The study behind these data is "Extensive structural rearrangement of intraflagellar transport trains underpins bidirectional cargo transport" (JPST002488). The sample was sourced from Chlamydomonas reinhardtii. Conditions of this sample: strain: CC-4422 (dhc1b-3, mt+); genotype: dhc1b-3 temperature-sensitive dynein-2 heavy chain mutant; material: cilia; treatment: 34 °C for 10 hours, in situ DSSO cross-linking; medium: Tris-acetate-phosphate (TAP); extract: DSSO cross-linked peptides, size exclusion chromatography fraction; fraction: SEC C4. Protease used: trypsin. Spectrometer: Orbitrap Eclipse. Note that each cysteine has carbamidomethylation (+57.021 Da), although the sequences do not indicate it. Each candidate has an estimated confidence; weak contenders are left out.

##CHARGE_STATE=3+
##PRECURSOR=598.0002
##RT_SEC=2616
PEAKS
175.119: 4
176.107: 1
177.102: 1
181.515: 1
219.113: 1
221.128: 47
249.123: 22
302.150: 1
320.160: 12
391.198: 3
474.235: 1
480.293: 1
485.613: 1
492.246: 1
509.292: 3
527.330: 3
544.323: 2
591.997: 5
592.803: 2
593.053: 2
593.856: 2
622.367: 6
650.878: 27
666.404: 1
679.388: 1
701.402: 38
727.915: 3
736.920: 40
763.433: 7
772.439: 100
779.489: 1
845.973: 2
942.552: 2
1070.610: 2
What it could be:
* TFAATGGVQYLRPAALR (99%)
PTMs: none
Theoretical neutral mass: 1790.9792 Da
Precursor error: -0.2 ppm
Protein: Nephrocystin 3-like N-terminal domain-containing protein (CHLRE_01g039500v5, A0A2K3E799)
Protein's organism: Chlamydomonas reinhardtii
Fragment ions: y1 175.119; int FA 219.113; a2 221.128; b2 249.123; b3-H2O 302.150; b3 320.160; b4 391.198; b5-H2O 474.235; y8²⁺ 480.293; b5 492.246; y5 527.330; y9²⁺ 544.323; precursor-H2O³⁺ 591.997; y10²⁺ 593.856; y11²⁺ 622.367; y12²⁺ 650.878; y6-NH3 666.404; y13²⁺ 701.402; y14-H2O²⁺ 727.915; y14²⁺ 736.920; y15-H2O²⁺ 763.433; y15²⁺ 772.439; y7-NH3 779.489; y16²⁺ 845.973; y8-NH3 942.552; y9-NH3 1070.610